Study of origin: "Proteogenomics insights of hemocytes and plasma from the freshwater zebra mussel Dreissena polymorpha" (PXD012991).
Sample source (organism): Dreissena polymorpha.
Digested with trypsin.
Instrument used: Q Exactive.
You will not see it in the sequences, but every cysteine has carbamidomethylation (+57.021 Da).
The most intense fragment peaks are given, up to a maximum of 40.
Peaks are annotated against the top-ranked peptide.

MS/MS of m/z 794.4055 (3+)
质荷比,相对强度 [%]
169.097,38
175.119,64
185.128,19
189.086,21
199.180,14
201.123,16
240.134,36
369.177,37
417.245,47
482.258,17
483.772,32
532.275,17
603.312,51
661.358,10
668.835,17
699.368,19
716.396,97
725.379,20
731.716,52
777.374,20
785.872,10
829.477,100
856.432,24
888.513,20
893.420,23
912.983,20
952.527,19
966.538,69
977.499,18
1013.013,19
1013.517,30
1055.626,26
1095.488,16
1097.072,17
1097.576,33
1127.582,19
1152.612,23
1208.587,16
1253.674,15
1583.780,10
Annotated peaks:
y1 +R: 175.12
y3 +IE: 417.25
y4 +D: 532.28
y5 +A: 603.31
y6 +I: 716.40
y7 +L: 829.48
y8 +H: 966.54
y8++: 483.77
y9 +W: 1152.61
y10 +T: 1253.67
y13 +DNT: 1583.78
y14++ +K: 856.43
y15++ +L: 912.98
y16++ +E: 977.50
y17++ +A: 1013.01
y19++ +PA: 1097.07
y19+++: 731.72
b2 +ST: 189.09
y6-NH3: 699.37
internal-PA: 169.10
internal-IA: 185.13
internal-PAA: 240.13
internal-PAAE: 369.18
internal-PAAEL: 482.26
y17++ 13C: 1013.52
y19++ 13C: 1097.58
Suggested sequence: STPAAELKDNTTWHLIADIER (99%)
Cleavages seen: 15 of 20
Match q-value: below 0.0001
Protein: Proline iminopeptidase (DPMN_057837, A0A9D4HFD0)
Protein positions: 104-124
Organism: Dreissena polymorpha
Measured neutral mass: 2380.195 Da
Order taken from the database: S1-T2, P3-A4, D9-T11, I19-E20